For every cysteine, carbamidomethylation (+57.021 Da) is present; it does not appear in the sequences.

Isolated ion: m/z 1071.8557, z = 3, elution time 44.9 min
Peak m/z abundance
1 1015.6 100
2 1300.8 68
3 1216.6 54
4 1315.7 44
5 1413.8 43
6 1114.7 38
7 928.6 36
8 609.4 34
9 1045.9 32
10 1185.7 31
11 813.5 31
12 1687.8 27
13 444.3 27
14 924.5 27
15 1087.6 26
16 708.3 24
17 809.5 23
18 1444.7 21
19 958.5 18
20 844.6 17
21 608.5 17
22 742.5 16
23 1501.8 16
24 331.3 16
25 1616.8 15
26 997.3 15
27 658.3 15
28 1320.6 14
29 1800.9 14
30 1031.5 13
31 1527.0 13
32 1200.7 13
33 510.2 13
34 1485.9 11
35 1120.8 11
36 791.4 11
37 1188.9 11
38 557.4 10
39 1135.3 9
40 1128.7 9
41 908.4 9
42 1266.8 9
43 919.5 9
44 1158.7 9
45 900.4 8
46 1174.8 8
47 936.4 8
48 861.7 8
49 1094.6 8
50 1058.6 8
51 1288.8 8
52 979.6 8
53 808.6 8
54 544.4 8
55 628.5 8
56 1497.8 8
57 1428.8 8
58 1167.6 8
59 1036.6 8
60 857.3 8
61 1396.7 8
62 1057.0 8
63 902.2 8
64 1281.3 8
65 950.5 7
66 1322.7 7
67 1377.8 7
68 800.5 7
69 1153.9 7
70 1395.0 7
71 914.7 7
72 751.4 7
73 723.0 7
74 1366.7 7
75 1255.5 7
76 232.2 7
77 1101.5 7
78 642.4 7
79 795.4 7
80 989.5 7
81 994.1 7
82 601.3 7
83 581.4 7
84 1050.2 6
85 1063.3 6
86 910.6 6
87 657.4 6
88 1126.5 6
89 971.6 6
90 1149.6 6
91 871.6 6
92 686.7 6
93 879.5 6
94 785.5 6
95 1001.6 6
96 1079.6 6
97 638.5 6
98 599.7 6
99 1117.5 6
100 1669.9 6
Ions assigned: no assignments
Possible peptides: no confident match
Neutral mass: 3212.545 Da

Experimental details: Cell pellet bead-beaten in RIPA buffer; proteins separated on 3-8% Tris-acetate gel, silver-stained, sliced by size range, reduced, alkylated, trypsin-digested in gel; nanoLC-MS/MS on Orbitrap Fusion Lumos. Experimental condition: run type: fraction series; organism: Candidatus Nanohaloarchaeum antarcticus with Halorubrum lacusprofundi (enrichment co-culture); material: cells (whole cell protein extract); extract: SDS-PAGE gel slice, in-gel trypsin digest; fraction: gel slice 52-95 kDa. Digestion enzyme: trypsin. Instrument | Orbitrap Fusion Lumos. The fragment scans are low resolution (about ±0.5 m/z).